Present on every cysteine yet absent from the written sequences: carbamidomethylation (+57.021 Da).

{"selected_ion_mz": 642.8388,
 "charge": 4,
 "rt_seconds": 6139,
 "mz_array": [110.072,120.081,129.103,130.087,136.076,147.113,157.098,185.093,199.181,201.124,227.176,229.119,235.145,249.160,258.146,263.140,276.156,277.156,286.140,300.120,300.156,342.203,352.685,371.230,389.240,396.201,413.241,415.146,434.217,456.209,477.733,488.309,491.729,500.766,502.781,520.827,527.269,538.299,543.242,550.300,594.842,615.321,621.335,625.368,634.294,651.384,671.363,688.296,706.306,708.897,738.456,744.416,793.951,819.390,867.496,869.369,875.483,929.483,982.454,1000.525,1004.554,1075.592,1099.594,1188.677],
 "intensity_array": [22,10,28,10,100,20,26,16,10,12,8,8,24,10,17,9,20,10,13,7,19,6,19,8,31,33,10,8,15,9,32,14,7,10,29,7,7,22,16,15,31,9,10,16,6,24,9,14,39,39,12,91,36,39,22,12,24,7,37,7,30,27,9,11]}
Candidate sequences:
#1 SPDDKYIYVADILAHEIHVLEK: 99%
Mods: none
Calculated monoisotopic mass: 2567.3272 Da
Precursor error: -0.4 ppm
Bonds covered: 20 of 21
From protein: Serum paraoxonase/arylesterase 2 (PON2, Q15165)
Protein's organism: Homo sapiens
Observed mass: 2567.326 Da
Residues whose order the peaks leave open: S1-P2
Fragment annotation:
110.072 imm(H)
129.103 y1-H2O
130.087 y1-NH3
136.076 imm(Y)
147.113 y1
157.098 a2
185.093 b2
199.181 internal IL-CO
201.124 internal DI-CO
227.176 internal IL
229.119 internal DI
235.145 internal YV-CO
249.160 internal YI-CO
258.146 y2-H2O
263.140 internal YV
276.156 y2
277.156 internal YI
286.140 internal VAD
300.120 b3
300.156 internal ADI
342.203 internal DIL
371.230 y3-H2O
389.240 y3
413.241 internal ADIL
415.146 b4
456.209 internal PDDK
488.309 y4
491.729 b8^2
502.781 y8^2
538.299 y9^2
543.242 b5
594.842 y10^2
625.368 y5
634.294 b11^2
651.384 y11^2
688.296 b6-H2O
706.306 b6
708.897 y12^2
738.456 y6
744.416 y13^2
793.951 y14^2
819.390 b7
867.496 y7
875.483 y15^2
982.454 b8
1004.554 y8
1075.592 y9
1188.677 y10

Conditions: Sample: Homo sapiens. The sample: material: bladder tissue; method: LC-MS/MS, Q Exactive HF. Ion dissociation was performed by HCD.